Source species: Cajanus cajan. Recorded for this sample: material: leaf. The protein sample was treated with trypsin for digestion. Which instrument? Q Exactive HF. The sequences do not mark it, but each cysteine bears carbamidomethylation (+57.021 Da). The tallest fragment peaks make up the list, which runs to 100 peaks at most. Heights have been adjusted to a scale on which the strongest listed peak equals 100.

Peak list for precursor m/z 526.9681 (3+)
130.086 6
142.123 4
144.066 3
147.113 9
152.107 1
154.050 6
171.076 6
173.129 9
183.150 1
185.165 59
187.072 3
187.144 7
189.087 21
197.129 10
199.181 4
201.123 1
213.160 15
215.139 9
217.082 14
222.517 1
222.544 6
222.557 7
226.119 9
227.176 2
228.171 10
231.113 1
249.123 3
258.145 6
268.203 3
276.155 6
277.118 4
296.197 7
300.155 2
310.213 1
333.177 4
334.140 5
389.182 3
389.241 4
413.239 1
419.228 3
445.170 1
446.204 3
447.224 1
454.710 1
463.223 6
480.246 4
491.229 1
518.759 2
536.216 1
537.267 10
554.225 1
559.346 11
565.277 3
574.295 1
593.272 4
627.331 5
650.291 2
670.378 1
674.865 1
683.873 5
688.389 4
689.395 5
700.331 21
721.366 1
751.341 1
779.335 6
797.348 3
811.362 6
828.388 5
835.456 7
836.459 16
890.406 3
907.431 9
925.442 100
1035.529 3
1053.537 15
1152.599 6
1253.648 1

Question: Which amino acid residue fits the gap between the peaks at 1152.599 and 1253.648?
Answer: The spacing comes out at 101.049. That corresponds to threonine (T), residue mass 101.048.

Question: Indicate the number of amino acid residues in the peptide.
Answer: A total of 14 residues.

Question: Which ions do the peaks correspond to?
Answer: y8 at 925.442; a2 at 185.165; y6 at 700.331; b2 at 213.160; y9 at 1053.537; y5 at 537.267; int VK at 228.171; int LT-H2O at 197.129; int LT at 215.139; y1 at 147.113; int PQ at 226.119; y8-H2O at 907.431; int TV-CO at 173.129; int LT-CO at 187.144; y1-NH3 at 130.086; y10 at 1152.599; y2 at 276.155; y2-H2O at 258.145; y8^2+ at 463.223; y7-NH3 at 811.362; y11^2+ at 627.331; y12^2+ at 683.873; y7 at 828.388; int FGE at 334.140; y3 at 333.177; int PQYGF at 593.272; y4 at 480.246; int IL-CO at 199.181; int PQY at 389.182; int PQYG at 446.204; int GE at 187.072; y9-H2O at 1035.529; y9-NH3^2+ at 518.759; int PQYGFG at 650.291; int IL at 227.176; int TV at 201.123; y8-NH3^2+ at 454.710; y12-H2O^2+ at 674.865; y11 at 1253.648

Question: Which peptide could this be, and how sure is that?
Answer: VILTVKPQYGFGEK
Reliability: confident, 99%
Runners-up: none in contention
Probably co-isolated: SEFEGLLEK/2 at m/z 526.27, with b2 at 217.082; y3 at 389.241; y5 at 559.346; y6 at 688.389; y7 at 835.456